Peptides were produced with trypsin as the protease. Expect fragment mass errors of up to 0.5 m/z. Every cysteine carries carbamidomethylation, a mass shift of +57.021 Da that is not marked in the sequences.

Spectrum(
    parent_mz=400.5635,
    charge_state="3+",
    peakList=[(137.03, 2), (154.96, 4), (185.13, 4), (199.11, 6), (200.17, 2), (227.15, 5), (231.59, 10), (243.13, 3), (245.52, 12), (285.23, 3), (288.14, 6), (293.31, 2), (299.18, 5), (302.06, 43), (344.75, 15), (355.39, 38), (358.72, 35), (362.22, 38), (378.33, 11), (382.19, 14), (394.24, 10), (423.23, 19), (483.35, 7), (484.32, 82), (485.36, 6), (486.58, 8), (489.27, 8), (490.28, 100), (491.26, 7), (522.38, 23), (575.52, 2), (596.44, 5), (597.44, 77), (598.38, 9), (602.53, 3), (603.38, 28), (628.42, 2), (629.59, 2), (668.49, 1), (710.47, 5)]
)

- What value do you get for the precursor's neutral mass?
  The expression (m/z − 1.00728) × 3 evaluates to 1198.669 Da.

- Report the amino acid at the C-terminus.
  Arginine, i.e. R.

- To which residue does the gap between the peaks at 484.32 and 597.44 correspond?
  Here the gap is 113.12, a match for leucine or isoleucine (L/I) with its residue mass of 113.08.

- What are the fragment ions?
  y1 at 185.13 | b4++ at 245.52 | b5-H2O++ at 293.31 | y5++ at 299.18 | b5++ at 302.06 | y3 at 355.39 | b6++ at 358.72 | y9+++ at 362.22 | b7++ at 423.23 | y4 at 484.32 | y4 13C at 485.36 | b4 at 490.28 | b4 13C at 491.26 | y5 at 597.44 | y5 13C at 598.38 | b5 at 603.38 | y6 at 710.47

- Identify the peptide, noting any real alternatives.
  DR[+10.0083]AHILEGLR[+10.0083] - 99%

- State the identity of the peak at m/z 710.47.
  Assignment for m/z 710.47: y6, i.e. the last 6 residues (ILEGLR), charge 1+.